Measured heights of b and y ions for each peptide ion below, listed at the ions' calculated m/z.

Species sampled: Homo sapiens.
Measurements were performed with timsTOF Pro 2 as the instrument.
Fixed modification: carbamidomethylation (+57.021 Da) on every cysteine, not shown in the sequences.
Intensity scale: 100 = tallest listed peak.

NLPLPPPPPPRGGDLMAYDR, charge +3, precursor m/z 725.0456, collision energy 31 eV
325.1870 78 b3; 438.2711 43 b4; 722.8537 11 y13^2+; 768.3709 21 y6;
771.3801 58 y14^2+; 819.9065 42 y15^2+; 868.4329 100 y16^2+; 924.9749 43 y17^2+;
973.5013 58 y18^2+

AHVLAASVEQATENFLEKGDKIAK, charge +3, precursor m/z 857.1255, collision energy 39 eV
209.1033 88 b2; 308.1717 100 b3; 421.2558 13 b4; 459.3289 68 y4;
492.2929 61 b5; 539.2880 49 b11^2+; 563.3300 44 b6; 574.8373 68 y10^2+;
631.3774 29 y6; 631.8588 59 y11^2+; 650.3621 45 b7; 784.8888 68 b15^2+;
846.4518 55 y15^2+; 910.9731 32 y16^2+; 960.5073 13 y17^2+; 1004.0233 20 y18^2+;
1039.5419 36 y19^2+; 1056.0238 28 b20^2+; 1075.0604 91 y20^2+; 1077.5687 33 b11;
1131.6024 39 y21^2+; 1148.6674 48 y10; 1176.6133 13 b22^2+; 1181.1366 87 y22^2+;
1262.7103 33 y11; 1492.8005 28 y13

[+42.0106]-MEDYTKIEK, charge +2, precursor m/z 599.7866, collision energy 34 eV
276.1554 41 y2; 389.2395 100 y3; 418.1279 37 b3; 517.3344 47 y4;
618.3821 59 y5; 682.2389 68 b5; 781.4454 19 y6; 896.4724 16 y7;
1025.5150 41 y8

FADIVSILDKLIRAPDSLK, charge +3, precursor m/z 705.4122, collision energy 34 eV
219.1128 29 b2; 334.1397 60 b3; 347.2289 71 y3; 447.2238 33 b4;
506.8111 38 y9^2+; 546.2922 21 b5; 559.3086 9 y5; 570.8586 42 y10^2+;
608.3528 100 b11^2+; 630.3457 9 y6; 684.9141 44 y12^2+; 741.4561 25 y13^2+;
784.9722 63 y14^2+; 786.4468 28 y7; 834.5063 50 y15^2+; 884.5038 9 b16^2+;
891.0484 18 y16^2+; 899.5309 9 y8; 928.0198 45 b17^2+; 948.5618 9 y17^2+;
984.0804 10 y18^2+; 984.5618 56 b18^2+; 1012.6149 10 y9; 1255.7368 21 y11;
1368.8209 11 y12

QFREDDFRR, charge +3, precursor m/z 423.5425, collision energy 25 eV
239.6479 100 y3^2+; 297.1613 31 y4^2+; 338.6561 41 b5^2+; 354.6748 39 y5^2+;
419.1961 52 y6^2+; 432.2354 17 b3; 561.2780 31 b4; 593.3154 15 y4;
676.3049 30 b5; 708.3423 52 y5; 791.3318 21 b6

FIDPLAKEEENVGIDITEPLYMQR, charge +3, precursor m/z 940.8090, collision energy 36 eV
261.1598 29 b2; 404.2127 35 y6^2+; 434.2180 50 y3; 468.7340 100 y7^2+;
586.3235 33 b5; 597.2814 61 y4; 657.3607 55 b6; 689.8554 30 y11^2+;
693.3510 77 b12^2+; 721.8618 30 b13^2+; 778.4037 11 b14^2+; 807.4182 41 y6;
835.9172 51 b15^2+; 936.4608 60 y7; 942.9831 27 b17^2+; 1007.5044 11 b18^2+;
1037.5084 49 y8; 1043.5408 28 b9; 1056.0308 14 b19^2+; 1112.5729 92 b20^2+;
1150.5925 13 y9; 1194.1045 12 b21^2+; 1223.1201 26 y21^2+; 1265.6195 27 y10;
1280.6337 50 y22^2+; 1385.6947 11 b12; 1435.7250 14 y12; 1670.8271 12 b15

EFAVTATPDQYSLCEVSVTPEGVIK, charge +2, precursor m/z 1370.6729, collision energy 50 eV
447.2238 37 b4; 619.3086 42 b6; 642.3821 100 y6; 720.3563 37 b7;
743.4298 35 y7; 929.5302 18 y9; 1028.5986 69 y10; 1223.5579 38 b11;
1430.7560 85 y13; 1517.7880 57 y14

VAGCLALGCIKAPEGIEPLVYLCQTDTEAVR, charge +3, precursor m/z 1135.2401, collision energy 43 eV
501.2490 27 b5; 540.2429 27 y9^2+; 572.2861 100 b6; 575.3148 30 y5;
685.3702 12 b7; 690.3417 37 y6; 720.8705 26 b14^2+; 742.3916 26 b8;
791.3894 12 y7; 832.9193 27 y14^2+; 870.4446 60 b17^2+; 897.4406 42 y15^2+;
975.5130 75 b19^2+; 1079.4786 14 y9; 1095.5410 48 y19^2+; 1106.5789 82 b21^2+;
1131.0596 57 y20^2+; 1143.6013 57 b11; 1163.1208 77 b22^2+; 1192.5626 40 y10;
1195.1071 80 y21^2+; 1214.6384 58 b12; 1355.6260 15 y11; 1357.6893 26 b25^2+;
1360.1752 13 y24^2+; 1416.7172 25 y25^2+; 1530.2479 12 b28^2+; 1610.8394 64 b16

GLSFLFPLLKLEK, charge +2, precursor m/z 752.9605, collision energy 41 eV
405.2133 56 b4; 517.3344 35 y4; 518.2973 43 b5; 630.4185 94 y5;
840.5553 100 y7; 987.6237 32 y8; 1100.7078 19 y9

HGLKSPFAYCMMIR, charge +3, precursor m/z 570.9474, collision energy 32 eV
195.0876 20 b2; 288.2030 42 y2; 308.1717 44 b3; 310.6794 47 b6^2+;
384.2136 34 b7^2+; 419.2435 38 y3; 419.7321 19 b8^2+; 436.2667 8 b4;
472.7112 16 y7^2+; 523.2987 16 b5; 546.2454 35 y8^2+; 550.2840 44 y4;
581.2791 33 b10^2+; 638.2878 16 y10^2+; 702.3353 7 y11^2+; 710.3146 100 y5;
712.3196 18 b12^2+; 767.4199 19 b7; 838.4570 19 b8; 873.3780 14 y6;
944.4151 22 y7; 1091.4835 35 y8; 1188.5363 15 y9

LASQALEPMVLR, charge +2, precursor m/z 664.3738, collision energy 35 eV
288.2030 26 y2; 400.2191 24 b4; 615.3647 15 y5; 744.4073 27 y6;
857.4913 52 y7; 928.5284 100 y8; 1056.5870 33 y9

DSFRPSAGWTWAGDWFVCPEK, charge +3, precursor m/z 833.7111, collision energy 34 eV
373.2082 68 y3; 502.7329 61 b9^2+; 506.2358 56 b4; 533.2388 37 y4;
553.2567 33 b10^2+; 604.7739 84 y10^2+; 632.3073 70 y5; 646.2964 77 b11^2+;
681.8149 81 b12^2+; 710.3256 47 b13^2+; 748.3373 28 y12^2+; 779.3756 63 y6;
818.3792 14 b8; 860.8788 13 b15^2+; 934.4130 37 b16^2+; 965.4550 58 y7;
983.9472 30 b17^2+; 1004.4584 33 b9; 1080.4819 73 y8; 1105.5061 100 b10;
1137.5034 47 y9; 1208.5405 32 y10; 1291.5854 38 b11; 1362.6226 14 b12;
1394.6198 34 y11; 1495.6675 29 y12; 1534.6710 28 b14